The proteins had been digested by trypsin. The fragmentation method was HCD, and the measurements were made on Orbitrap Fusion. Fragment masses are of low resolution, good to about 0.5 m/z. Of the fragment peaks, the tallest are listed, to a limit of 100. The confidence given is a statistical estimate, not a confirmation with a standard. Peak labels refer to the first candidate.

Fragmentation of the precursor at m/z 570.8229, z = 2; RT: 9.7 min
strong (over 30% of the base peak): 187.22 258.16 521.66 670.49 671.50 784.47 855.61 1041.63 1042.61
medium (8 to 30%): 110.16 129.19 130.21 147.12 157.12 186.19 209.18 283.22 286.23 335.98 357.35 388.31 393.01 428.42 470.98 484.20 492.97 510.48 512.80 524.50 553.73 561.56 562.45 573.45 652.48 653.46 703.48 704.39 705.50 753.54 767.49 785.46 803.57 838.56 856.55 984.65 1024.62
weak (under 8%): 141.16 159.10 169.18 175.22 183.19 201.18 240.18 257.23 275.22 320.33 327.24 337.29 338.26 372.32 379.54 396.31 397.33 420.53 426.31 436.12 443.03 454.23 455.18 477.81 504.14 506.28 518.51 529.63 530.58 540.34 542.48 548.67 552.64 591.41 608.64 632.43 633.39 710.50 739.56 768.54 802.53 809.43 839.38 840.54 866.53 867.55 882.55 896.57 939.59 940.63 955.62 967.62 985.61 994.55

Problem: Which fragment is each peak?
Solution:
| m/z | ion |
|---|---|
| 147.12 | y1 +K |
| 275.22 | y2 +Q |
| 388.31 | y3 +L |
| 573.45 | y4 +K[+57.0215] |
| 670.49 | y5 +P |
| 335.98 | y5^2+ |
| 784.47 | y6 +N |
| 393.01 | y6^2+ |
| 855.61 | y7 +A |
| 428.42 | y7^2+ |
| 984.65 | y8 +E |
| 492.97 | y8^2+ |
| 1041.63 | y9 +G |
| 521.66 | y9^2+ |
| 157.12 | b2 +VG |
| 286.23 | b3 +E |
| 357.35 | b4 +A |
| 753.54 | b7 +NPK[+57.0215] |
| 866.53 | b8 +L |
| 994.55 | b9 +Q |
| 257.23 | y2-H2O |
| 652.48 | y5-H2O |
| 653.46 | y5-NH3 |
| 767.49 | y6-NH3 |
| 967.62 | y8-NH3 |
| 1024.62 | y9-NH3 |
| 454.23 | b5-NH3 |
| 258.16 | a3 |
| 540.34 | a6 |
| 129.19 | a2 or y1-H2O |
| 838.56 | y7-NH3 or a8 |
| 671.50 | y5 isotope |
| 768.54 | y6-NH3 isotope |
| 785.46 | y6 isotope |
| 856.55 | y7 isotope |
| 985.61 | y8 isotope |

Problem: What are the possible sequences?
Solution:
1) VGEANPK[+57.0215]LQK (90%)

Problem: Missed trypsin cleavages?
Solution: None were missed.